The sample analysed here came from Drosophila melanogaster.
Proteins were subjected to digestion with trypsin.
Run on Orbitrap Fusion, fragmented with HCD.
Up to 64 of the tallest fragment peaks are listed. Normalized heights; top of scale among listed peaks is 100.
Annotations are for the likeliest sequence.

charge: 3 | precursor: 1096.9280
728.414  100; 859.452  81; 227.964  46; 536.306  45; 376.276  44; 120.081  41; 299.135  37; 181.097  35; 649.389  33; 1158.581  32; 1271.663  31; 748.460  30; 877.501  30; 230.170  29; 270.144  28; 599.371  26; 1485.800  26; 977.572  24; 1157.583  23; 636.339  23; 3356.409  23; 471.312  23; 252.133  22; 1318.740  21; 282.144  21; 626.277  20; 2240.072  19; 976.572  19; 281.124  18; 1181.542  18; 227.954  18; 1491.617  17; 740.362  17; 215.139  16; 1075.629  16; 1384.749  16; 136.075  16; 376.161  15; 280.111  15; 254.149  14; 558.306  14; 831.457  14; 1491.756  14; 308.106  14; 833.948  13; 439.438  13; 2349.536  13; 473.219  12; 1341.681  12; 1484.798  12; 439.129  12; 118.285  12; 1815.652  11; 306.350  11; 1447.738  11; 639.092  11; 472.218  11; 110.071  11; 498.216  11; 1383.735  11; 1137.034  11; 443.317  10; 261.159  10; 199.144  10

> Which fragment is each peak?
y1: 376.276
y2: 536.306
y3: 649.389
y4: 748.460
y5: 877.501
y6: 976.572
y7: 1075.629
b2: 471.312
b3: 599.371
b4: 728.414
b5: 859.452
b8: 1157.583
b11: 1484.798
a2: 443.317
a5: 831.457
internal-PTA-H2O: 252.133
internal-PTA: 270.144
internal-PSN-H2O: 281.124
internal-PSN: 299.135
immonium F: 120.081
cleaved tag: 230.170
b8 isotope: 1158.581

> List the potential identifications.
[TMT6plex]-QLQEMPSNLLTPTAFAQNVVEVLC[Carbamidomethyl]K[TMT6plex]
Chance of being right: 0.99

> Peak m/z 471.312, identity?
The peak at m/z 471.312 comes from b2, that is, the first 2 residues (QL), charge 1+.

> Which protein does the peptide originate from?
Cytosol aminopeptidase (S-Lap1, Q9VSM6), residues 233 to 257 (not unique: other genes encoding it, 1).